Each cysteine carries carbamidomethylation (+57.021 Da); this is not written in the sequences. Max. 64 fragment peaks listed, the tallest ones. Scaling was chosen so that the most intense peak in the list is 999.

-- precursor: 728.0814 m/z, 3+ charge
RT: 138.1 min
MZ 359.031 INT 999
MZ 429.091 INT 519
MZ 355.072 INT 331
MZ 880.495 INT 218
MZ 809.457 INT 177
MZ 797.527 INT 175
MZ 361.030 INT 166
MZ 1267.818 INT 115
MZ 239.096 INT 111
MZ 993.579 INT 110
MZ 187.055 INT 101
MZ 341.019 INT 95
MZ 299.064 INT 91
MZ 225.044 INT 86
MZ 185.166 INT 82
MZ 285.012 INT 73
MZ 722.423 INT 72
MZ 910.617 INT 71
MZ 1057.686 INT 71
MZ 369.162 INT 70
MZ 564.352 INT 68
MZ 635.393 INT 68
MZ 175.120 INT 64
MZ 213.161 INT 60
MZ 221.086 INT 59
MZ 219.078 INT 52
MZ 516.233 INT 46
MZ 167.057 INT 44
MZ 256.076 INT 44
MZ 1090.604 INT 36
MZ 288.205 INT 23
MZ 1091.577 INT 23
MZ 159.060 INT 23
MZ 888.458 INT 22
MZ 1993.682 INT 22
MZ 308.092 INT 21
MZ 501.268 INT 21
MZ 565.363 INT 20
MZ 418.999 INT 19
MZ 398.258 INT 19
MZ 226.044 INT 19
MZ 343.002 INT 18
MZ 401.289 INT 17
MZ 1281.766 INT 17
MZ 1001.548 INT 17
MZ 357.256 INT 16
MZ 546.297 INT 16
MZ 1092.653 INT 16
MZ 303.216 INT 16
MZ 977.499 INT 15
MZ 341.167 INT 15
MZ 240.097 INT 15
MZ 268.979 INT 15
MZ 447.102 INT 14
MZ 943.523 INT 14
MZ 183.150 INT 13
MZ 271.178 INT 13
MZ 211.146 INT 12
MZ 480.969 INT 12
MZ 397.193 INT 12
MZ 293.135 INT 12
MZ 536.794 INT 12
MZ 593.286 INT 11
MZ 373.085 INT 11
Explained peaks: y1 (175.120); y2 (288.205); y3 (401.289); y4 (564.352); y5 (635.393); y6 (722.423); y7 (809.457); y8 (880.495); y9 (993.579); y10 (1092.653); b2 (213.161); y2-NH3 (271.178); b9-H2O (888.458); a2 (185.166)
Peptide: LVFTSAEGTLAVLASSAYLLR (near certain)
Modified residues: none | Monoisotopic mass: 2181.2045 Da | Mass error: +8.2 ppm | Share of listed intensity explained: 21% | Order taken from the database: L1-V2, F3-A11

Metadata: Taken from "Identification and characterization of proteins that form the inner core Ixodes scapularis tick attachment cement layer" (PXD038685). The study's record names Ixodes scapularis and Oryctolagus cuniculus. Experimental condition: extract: urea protein extract, trypsin digest. The peptides result from digestion with trypsin. Note that the instrument was Q Exactive HF.